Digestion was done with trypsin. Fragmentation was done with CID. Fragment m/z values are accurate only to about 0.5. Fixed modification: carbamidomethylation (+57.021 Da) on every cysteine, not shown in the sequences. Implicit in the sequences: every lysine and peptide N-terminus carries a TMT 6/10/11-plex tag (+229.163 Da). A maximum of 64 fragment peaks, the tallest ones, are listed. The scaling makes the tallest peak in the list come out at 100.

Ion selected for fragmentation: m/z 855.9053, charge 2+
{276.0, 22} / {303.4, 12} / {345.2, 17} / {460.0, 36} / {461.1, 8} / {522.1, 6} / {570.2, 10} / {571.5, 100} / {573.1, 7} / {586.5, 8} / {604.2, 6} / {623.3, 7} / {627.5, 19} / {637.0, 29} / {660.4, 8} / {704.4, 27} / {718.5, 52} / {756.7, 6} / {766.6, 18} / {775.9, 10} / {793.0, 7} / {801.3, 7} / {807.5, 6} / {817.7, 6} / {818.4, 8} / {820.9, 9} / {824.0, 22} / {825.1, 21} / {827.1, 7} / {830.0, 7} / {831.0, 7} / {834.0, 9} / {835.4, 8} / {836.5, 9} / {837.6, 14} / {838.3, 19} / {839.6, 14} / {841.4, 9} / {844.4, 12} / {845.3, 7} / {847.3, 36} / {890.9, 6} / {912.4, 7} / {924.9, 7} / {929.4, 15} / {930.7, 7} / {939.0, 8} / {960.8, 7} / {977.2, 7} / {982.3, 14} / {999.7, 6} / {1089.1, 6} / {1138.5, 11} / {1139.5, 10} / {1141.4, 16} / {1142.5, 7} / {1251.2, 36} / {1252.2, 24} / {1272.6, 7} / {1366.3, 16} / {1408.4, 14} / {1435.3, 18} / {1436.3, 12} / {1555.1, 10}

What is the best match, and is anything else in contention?
DDISLRPDMYPC - secure

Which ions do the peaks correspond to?
y2 at 276.0; y4 at 570.2; y9 at 1138.5; y10 at 1251.2; y11 at 1366.3; b1 at 345.2; b2 at 460.0; b3 at 573.1; b4 at 660.4; b6 at 929.4; b8 at 1141.4; b8^2 at 571.5; b9 at 1272.6; b10 at 1435.3; b10^2 at 718.5; b6-NH3 at 912.4; b2 iso1 at 461.1; b8 iso1 at 1142.5; y10 iso1 at 1252.2; b10 iso1 at 1436.3